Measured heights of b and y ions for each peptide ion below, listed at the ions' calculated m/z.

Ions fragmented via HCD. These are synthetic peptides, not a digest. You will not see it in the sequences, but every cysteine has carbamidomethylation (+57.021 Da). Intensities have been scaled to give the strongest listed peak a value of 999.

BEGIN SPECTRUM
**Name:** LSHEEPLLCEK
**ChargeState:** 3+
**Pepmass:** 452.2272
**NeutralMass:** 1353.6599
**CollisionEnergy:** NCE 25
Peak m/z	abundance	assignment
147.113	90	y(1)
201.123	110	b(2)
275.139	90	y(4)²⁺
276.155	60	y(2)
298.637	30	b(5)²⁺
338.182	20	b(3)
347.164	559	b(6)²⁺
380.207	240	y(6)²⁺
403.706	90	b(7)²⁺
436.186	370	y(3)
467.225	60	b(4)
549.270	999	y(4)
577.779	20	y(9)²⁺
596.267	340	b(5)
621.295	160	y(10)²⁺
662.354	180	y(5)
693.320	270	b(6)
759.407	110	y(6)
806.404	190	b(7)
1017.492	20	y(8)
END SPECTRUM

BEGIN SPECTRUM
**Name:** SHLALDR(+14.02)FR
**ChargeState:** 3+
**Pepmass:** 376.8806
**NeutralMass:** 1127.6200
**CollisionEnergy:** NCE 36
Peak m/z	abundance	assignment
175.119	430	y(1)
225.098	969	b(2)
246.656	739	y(3)²⁺
304.169	110	y(4)²⁺
322.187	270	y(2)
338.182	90	b(3)
360.711	130	y(5)²⁺
396.230	729	y(6)²⁺
409.219	10	b(4)
452.772	999	y(7)²⁺
492.304	30	y(3)
522.303	30	b(5)
END SPECTRUM

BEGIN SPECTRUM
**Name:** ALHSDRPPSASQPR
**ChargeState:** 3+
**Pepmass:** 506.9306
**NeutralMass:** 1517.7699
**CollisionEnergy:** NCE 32
Peak m/z	abundance	assignment
175.119	13	y(1)
185.128	26	b(2)
272.172	13	y(2)
322.187	91	b(3)
420.222	52	y(8)²⁺
487.262	26	y(4)
498.273	143	y(9)²⁺
555.786	117	y(10)²⁺
558.299	26	y(5)
599.302	999	y(11)²⁺
645.331	13	y(6)
667.832	532	y(12)²⁺
724.374	26	y(13)²⁺
742.384	26	y(7)
839.437	65	y(8)
END SPECTRUM

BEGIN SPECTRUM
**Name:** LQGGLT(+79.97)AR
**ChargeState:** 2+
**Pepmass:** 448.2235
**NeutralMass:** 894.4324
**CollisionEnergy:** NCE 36
Peak m/z	abundance	assignment
175.119	709	y(1)
242.150	440	b(2)
246.156	999	y(2)
270.631	30	y(4)²⁺
299.141	20	y(5)²⁺
299.171	40	b(3)
327.652	10	y(6)²⁺
427.170	40	y(3)
597.276	60	y(5)
654.297	300	y(6)
END SPECTRUM

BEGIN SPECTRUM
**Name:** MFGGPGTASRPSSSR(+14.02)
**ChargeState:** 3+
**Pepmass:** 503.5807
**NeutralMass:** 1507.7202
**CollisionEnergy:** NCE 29
Peak m/z	abundance	assignment
189.135	10	y(1)
279.116	40	b(2)
336.138	20	b(3)
431.230	10	y(8)²⁺
481.754	20	y(9)²⁺
510.265	30	y(10)²⁺
547.283	20	y(5)
558.791	140	y(11)²⁺
587.302	100	y(12)²⁺
615.813	999	y(13)²⁺
689.347	390	y(14)²⁺
END SPECTRUM

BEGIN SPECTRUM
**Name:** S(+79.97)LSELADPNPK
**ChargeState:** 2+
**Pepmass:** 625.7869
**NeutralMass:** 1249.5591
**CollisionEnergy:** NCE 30
Peak m/z	abundance	assignment
147.113	50	y(1)
244.166	260	y(2)
281.090	110	b(2)
358.208	20	y(3)
368.122	60	b(3)
455.261	999	y(4)
485.746	20	y(9)²⁺
497.164	20	b(4)
570.288	130	y(5)
641.325	340	y(6)
754.409	300	y(7)
883.452	180	y(8)
970.484	220	y(9)
END SPECTRUM

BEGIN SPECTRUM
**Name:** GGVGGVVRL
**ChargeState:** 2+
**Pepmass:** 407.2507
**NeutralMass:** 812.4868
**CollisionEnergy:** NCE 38
Peak m/z	abundance	assignment
115.050	20	b(2)
132.102	60	y(1)
214.119	100	b(3)
271.140	20	b(4)
288.203	40	y(2)
341.703	30	b(8)²⁺
387.271	100	y(3)
486.340	50	y(4)
543.361	200	y(5)
600.383	999	y(6)
699.451	20	y(7)
END SPECTRUM

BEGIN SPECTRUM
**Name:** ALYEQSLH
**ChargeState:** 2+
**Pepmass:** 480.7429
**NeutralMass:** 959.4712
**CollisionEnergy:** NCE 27
Peak m/z	abundance	assignment
156.077	230	y(1)
185.128	320	b(2)
269.161	80	y(2)
348.192	50	b(3)
356.193	140	y(3)
388.682	270	y(6)²⁺
445.224	50	y(7)²⁺
477.234	30	b(4)
484.251	240	y(4)
605.293	10	b(5)
613.294	420	y(5)
776.357	999	y(6)
805.409	10	b(7)
889.441	60	y(7)
END SPECTRUM

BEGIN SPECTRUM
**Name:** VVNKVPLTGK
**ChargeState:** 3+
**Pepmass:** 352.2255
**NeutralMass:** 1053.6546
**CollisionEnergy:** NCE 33
Peak m/z	abundance	assignment
147.113	310	y(1)
199.144	150	b(2)
204.134	390	y(2)
258.163	70	y(5)²⁺
305.182	879	y(3)
313.187	70	b(3)
371.745	20	y(7)²⁺
418.266	230	y(4)
428.766	30	y(8)²⁺
441.282	140	b(4)
515.319	999	y(5)
540.350	90	b(5)
614.387	250	y(6)
742.482	50	y(7)
856.525	20	y(8)
END SPECTRUM

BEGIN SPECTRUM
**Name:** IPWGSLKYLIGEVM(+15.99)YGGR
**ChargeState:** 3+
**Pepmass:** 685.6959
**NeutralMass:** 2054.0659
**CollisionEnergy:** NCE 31
Peak m/z	abundance	assignment
175.119	40	y(1)
211.144	190	b(2)
232.140	20	y(2)
289.162	130	y(3)
300.134	30	y(5)²⁺
349.668	90	y(6)²⁺
391.732	30	b(7)²⁺
397.223	60	b(3)
442.700	30	y(8)²⁺
452.225	260	y(4)
454.245	30	b(4)
473.263	200	b(8)²⁺
499.242	70	y(9)²⁺
529.805	150	b(9)²⁺
541.277	100	b(5)
586.347	30	b(10)²⁺
599.261	330	y(5)
654.361	50	b(6)
679.379	10	b(12)²⁺
698.329	240	y(6)
701.363	50	y(12)²⁺
757.905	10	y(13)²⁺
782.456	140	b(7)
801.421	20	y(14)²⁺
827.372	140	y(7)
829.932	300	y(15)²⁺
884.393	999	y(8)
922.972	370	y(16)²⁺
945.519	170	b(8)
971.498	140	y(17)²⁺
997.477	310	y(9)
1058.603	150	b(9)
1110.561	120	y(10)
1171.687	20	b(10)
1273.625	110	y(11)
END SPECTRUM

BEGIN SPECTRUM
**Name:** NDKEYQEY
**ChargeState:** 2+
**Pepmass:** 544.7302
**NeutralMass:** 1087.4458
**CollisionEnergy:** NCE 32
Peak m/z	abundance	assignment
182.081	999	y(1)
230.077	100	b(2)
311.124	50	y(2)
325.643	20	b(5)²⁺
358.172	80	b(3)
389.672	20	b(6)²⁺
439.182	10	y(3)
487.215	320	b(4)
602.246	20	y(4)
650.278	260	b(5)
778.337	170	b(6)
859.383	80	y(6)
907.379	80	b(7)
974.410	30	y(7)
END SPECTRUM

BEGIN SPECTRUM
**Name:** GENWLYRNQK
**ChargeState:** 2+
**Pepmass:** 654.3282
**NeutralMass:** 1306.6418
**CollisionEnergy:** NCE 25
Peak m/z	abundance	assignment
147.113	261	y(1)
187.071	521	b(2)
301.114	261	b(3)
389.214	130	y(3)
487.194	174	b(4)
504.275	174	y(7)²⁺
545.315	261	y(4)
561.296	999	y(8)²⁺
581.275	174	b(9)²⁺
708.379	608	y(5)
763.341	87	b(6)
821.463	565	y(6)
919.442	174	b(7)
1007.542	87	y(7)
1033.485	174	b(8)
1121.585	87	y(8)
1161.544	174	b(9)
END SPECTRUM

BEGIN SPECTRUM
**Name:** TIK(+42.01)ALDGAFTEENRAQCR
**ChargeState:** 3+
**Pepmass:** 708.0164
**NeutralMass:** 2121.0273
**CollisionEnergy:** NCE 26
Peak m/z	abundance	assignment
215.139	100	b(2)
385.245	190	b(3)
456.282	70	b(4)
569.366	10	b(5)
582.265	10	y(9)²⁺
655.799	30	y(10)²⁺
690.346	30	y(5)
691.318	40	y(11)²⁺
719.828	330	y(12)²⁺
777.342	430	y(13)²⁺
833.884	519	y(14)²⁺
869.402	999	y(15)²⁺
954.455	989	y(16)²⁺
END SPECTRUM